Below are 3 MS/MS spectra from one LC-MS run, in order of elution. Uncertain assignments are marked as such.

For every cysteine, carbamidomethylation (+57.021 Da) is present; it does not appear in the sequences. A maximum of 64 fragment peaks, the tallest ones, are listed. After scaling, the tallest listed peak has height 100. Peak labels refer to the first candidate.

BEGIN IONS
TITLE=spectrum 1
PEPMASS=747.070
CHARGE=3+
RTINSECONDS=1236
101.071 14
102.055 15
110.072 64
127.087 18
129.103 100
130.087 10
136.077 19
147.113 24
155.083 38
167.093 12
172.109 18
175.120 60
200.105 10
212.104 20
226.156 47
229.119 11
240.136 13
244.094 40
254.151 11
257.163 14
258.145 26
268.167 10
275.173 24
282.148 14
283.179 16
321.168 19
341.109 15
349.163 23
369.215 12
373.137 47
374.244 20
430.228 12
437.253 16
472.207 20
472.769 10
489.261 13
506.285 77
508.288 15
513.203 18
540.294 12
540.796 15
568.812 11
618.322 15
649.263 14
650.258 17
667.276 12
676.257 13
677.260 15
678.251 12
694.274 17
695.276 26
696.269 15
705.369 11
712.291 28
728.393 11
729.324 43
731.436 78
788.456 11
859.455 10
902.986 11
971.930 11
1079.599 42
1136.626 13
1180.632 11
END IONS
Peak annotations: 175.120 -> y1 +R, 506.285 -> y4 +PPH, 731.436 -> y6 +PK, 1079.599 -> y10, 540.294 -> y10++, 1180.632 -> y11 +T, 155.083 -> b2 +PG, 212.104 -> b3 +G, 437.253 -> b5 +PK, 705.369 -> b9, 859.455 -> b11 +PG, 430.228 -> b11++, 489.261 -> y4-NH3, 127.087 -> a2, 240.136 -> internal-GLS-H2O, 258.145 -> internal-GLS, 268.167 -> internal-PGL, 283.179 -> internal-GPK, 349.163 -> internal-PGGH, 110.072 -> H immonium, 540.796 -> y10++ isotope
First choice: PGGPKPGGGPGLSTPGGHPKPPHR, probability 0.90
Organism: Homo sapiens; Order not fixed by the main ion series: P1-G2, P4-K5, P6-G9, P10-G11, L12-S13, P15-H18, P19-K20, P21-H23

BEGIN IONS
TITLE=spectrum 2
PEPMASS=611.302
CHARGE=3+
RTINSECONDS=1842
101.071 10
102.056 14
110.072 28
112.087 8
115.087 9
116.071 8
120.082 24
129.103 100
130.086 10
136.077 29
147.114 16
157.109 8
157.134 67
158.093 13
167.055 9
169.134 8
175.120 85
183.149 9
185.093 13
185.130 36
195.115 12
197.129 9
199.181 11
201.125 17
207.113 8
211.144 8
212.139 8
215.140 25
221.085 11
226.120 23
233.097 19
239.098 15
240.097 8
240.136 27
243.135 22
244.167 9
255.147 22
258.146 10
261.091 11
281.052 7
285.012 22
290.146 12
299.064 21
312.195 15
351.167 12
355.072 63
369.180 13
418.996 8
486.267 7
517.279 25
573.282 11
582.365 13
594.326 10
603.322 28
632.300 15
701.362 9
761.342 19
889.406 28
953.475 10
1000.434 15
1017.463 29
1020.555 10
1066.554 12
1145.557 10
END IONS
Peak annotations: 175.120 -> y1 +R, 290.146 -> y2 +D, 517.279 -> y4 +QV, 632.300 -> y5 +D, 761.342 -> y6 +Q(+0.98), 889.406 -> y7 +Q, 1017.463 -> y8 +Q, 1145.557 -> y9 +K, 573.282 -> y9++, 185.130 -> b2 +AL, 157.109 -> y1-H2O, 158.093 -> y1-NH3, 1000.434 -> y8-NH3, 157.134 -> a2, 101.071 -> Q immonium, 102.056 -> E immonium, 112.087 -> R-NH3 immonium
First choice: ALIEMEKQQQ(+0.98)DQVDR, probability 0.98
Organism: Homo sapiens; Order not fixed by the main ion series: A1-L2, I3-E6, Q12-V13

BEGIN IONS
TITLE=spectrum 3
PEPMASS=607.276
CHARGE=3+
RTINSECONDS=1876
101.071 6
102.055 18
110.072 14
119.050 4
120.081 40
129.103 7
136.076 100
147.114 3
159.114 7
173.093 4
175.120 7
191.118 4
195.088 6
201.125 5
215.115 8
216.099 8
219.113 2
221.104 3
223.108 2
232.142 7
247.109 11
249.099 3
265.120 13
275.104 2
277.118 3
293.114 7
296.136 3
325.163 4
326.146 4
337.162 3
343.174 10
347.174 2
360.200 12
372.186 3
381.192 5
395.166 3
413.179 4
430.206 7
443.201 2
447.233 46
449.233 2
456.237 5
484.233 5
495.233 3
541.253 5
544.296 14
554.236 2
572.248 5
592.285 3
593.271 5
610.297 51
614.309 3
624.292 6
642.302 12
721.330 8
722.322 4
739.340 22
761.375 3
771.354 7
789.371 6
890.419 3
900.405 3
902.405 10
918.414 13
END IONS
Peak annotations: none made
First choice: no confident match

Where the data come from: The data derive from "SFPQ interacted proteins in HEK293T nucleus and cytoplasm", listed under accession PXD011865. The biological material was derived from Homo sapiens. The study examines how the splicing factor SFPQ supports EMCV replication, including its relocation to the cytoplasm and interaction with ribosomal proteins. Endogenous SFPQ was immunoprecipitated from nuclear and cytoplasmic fractions of HEK293T cells, and interacting proteins were identified by mass spectrometry. Nuclear and cytoplasmic fractionation of HEK293T cells with a commercial kit; anti-SFPQ immunoprecipitation with protein G magnetic beads, elution by boiling in SDS buffer; LC-MS/MS on LTQ Orbitrap Elite. Sample conditions: strain: HEK293T; material: nuclear fraction; extract: anti-SFPQ immunoprecipitation. Cleavage enzyme: trypsin. Setup: LTQ Orbitrap Elite, HCD.